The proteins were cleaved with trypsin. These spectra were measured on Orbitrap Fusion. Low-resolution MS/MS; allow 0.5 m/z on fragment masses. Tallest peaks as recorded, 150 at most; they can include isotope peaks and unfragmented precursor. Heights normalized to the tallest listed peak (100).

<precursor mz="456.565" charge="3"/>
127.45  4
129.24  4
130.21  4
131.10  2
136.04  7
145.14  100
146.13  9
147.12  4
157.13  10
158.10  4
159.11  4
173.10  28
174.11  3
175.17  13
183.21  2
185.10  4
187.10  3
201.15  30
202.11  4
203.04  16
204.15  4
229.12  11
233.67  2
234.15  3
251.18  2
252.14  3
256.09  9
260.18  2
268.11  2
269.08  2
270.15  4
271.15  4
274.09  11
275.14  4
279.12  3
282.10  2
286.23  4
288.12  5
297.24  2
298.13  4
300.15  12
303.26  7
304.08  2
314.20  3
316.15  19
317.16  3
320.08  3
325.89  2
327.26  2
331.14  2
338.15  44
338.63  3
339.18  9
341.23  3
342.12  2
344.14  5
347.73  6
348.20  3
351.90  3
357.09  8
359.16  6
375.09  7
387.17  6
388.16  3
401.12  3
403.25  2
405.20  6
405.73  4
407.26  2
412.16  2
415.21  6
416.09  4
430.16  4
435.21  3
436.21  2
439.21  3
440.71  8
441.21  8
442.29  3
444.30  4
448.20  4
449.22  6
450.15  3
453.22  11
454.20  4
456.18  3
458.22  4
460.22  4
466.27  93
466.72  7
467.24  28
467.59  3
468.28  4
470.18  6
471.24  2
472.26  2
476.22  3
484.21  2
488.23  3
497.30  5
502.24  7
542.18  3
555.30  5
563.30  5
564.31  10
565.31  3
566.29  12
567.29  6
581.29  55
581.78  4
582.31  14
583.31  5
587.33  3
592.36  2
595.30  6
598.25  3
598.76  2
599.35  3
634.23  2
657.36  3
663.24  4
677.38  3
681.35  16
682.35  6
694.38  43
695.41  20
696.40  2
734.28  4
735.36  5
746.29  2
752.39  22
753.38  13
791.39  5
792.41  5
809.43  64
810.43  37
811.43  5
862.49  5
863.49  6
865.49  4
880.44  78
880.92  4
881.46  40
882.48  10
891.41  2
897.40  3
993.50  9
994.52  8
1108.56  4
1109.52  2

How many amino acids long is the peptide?
12 amino acid residues.

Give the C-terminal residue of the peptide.
Lysine [K].

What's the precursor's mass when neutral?
The value is 1366.673 Da, the product of (m/z − 1.00728) and 3.

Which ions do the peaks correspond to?
mz,ion
303.26,y(2) +RK
466.27,y(3) +Y
581.29,y(4) +D
694.38,y(5) +I
809.43,y(6) +D
880.44,y(7) +A
440.71,y(7)++
993.50,y(8) +I
1108.56,y(9) +D
173.10,b(2) +TA
260.18,b(3) +S
375.09,b(4) +D
488.23,b(5) +I
564.31,y(4)-NH3
357.09,b(4)-H2O
145.14,a(2)
136.04,immonium Y
565.31,y(4)-NH3 M+1
695.41,y(5) M+1
810.43,y(6) M+1
1109.52,y(9) M+1

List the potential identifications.
1. TASDIADIDYRK, 0.98

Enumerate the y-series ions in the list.
y2, y3, y4, y5, y6, y7, y8 and y9.